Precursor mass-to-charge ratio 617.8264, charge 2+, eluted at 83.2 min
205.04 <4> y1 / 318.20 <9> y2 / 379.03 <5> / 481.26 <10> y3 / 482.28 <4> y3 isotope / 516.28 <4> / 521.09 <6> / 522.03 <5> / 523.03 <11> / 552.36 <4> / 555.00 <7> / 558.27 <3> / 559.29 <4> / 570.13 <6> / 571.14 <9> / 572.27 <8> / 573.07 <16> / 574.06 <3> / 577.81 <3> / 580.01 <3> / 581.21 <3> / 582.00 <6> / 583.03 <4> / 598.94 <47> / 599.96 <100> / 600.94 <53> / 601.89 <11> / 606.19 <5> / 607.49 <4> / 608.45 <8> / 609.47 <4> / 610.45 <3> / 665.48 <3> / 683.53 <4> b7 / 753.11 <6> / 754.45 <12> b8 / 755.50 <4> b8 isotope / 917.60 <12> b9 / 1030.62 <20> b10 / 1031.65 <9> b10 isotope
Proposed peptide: NIGGEVLAYIW
Chance of being right: 0.99
Modified residues: none
Chemical formula: C59H87N13O16
Monoisotopic mass: 1233.6394 Da
From protein: Small ribosomal subunit protein uS8 (rpsH, Q8E2C0)
Location: 122-132
Order not shown by the fragments: N1-L7

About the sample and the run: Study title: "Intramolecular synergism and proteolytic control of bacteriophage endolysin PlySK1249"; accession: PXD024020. The study covers Streptococcus agalactiae FSL S3-026 and Streptococcus dysgalactiae subsp. equisimilis SK1249. Proteins were subjected to digestion with trypsin. Fragments were measured at unit resolution, so match them within 0.5 m/z.